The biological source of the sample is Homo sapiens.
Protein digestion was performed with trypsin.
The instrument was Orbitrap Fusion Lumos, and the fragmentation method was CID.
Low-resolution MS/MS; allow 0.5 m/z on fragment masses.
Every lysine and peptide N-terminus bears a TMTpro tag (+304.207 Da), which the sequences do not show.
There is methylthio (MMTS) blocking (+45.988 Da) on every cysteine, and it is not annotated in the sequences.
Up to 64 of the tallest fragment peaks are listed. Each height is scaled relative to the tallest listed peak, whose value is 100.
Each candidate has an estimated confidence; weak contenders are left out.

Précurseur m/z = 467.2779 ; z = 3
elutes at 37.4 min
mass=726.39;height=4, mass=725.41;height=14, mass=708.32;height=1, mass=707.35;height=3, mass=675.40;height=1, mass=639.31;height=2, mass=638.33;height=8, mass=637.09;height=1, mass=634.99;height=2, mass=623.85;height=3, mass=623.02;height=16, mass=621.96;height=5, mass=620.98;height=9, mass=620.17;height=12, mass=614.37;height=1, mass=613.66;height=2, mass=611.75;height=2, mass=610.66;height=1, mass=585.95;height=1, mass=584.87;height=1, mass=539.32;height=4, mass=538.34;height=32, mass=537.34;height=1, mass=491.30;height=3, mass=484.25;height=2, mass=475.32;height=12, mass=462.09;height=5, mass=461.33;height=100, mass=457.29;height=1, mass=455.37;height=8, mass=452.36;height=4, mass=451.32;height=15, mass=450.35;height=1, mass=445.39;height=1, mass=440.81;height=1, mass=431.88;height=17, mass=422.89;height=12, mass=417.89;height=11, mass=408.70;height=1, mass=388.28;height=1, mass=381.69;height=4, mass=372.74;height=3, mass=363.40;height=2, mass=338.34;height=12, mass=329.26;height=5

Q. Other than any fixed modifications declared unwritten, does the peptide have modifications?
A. No.

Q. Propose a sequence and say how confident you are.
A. SVFSHSK
Est. probability: 0.99

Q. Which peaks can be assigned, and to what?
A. 338.34 -> y3(2+), 372.74 -> y4-H2O(2+), 381.69 -> y4(2+), 422.89 -> b5-H2O(2+), 431.88 -> b5(2+), 451.32 -> y1, 452.36 -> y1 isotope, 455.37 -> y5(2+), 461.33 -> precursor-H2O(3+), 475.32 -> b6(2+), 491.30 -> b2, 538.34 -> y2, 539.32 -> y2 isotope, 638.33 -> b3, 639.31 -> b3 isotope, 707.35 -> b4-H2O, 708.32 -> b4-H2O isotope, 725.41 -> b4, 726.39 -> b4 isotope

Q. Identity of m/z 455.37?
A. m/z 455.37 represents y5(2+), namely the last 5 residues (FSHSK), charge 2+.

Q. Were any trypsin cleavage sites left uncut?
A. No.

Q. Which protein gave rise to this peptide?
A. Melatonin-related receptor (GPR50, Q13585), residues 406 to 412.

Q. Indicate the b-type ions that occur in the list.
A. b2, b3, b4, b5 and b6.